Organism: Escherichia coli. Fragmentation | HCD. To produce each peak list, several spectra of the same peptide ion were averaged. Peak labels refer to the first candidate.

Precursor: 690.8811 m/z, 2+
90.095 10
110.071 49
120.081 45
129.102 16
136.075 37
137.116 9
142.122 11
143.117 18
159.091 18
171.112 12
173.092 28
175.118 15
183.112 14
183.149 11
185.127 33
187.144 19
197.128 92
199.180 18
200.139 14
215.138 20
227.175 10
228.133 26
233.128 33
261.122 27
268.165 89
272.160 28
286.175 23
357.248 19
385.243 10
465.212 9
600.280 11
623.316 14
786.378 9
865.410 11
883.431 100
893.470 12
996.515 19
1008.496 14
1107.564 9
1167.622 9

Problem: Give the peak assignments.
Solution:
y1+	185.13
y5+	623.32
y6+	786.38
y7+	883.43
y8+	996.52
b2+	215.14
b3+	286.18
b4+	385.24
b2-H2O+	197.13
b3-H2O+	268.17
a2+	187.14
a4+	357.25
AV-CO internal	143.12
AV internal	171.11
TA internal	173.09
PY-CO internal	233.13
PY internal	261.12
TAV internal	272.16
PYFG internal	465.21
immonium F	120.08
immonium Y	136.08

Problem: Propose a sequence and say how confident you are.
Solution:
1. ITAVIPYFGYAR[+10.0083], 0.99

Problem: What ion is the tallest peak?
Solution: The peak at m/z 883.431 belongs to y7+, i.e. the last 7 residues (PYFGYAR), charge 1+.

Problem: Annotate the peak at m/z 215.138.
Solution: m/z 215.138 is due to b2+, that is, the first 2 residues (IT), charge 1+.

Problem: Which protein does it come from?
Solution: Ribose-phosphate pyrophosphokinase (prs, P0A717), residues 85 to 96.

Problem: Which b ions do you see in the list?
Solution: b2, b3 and b4.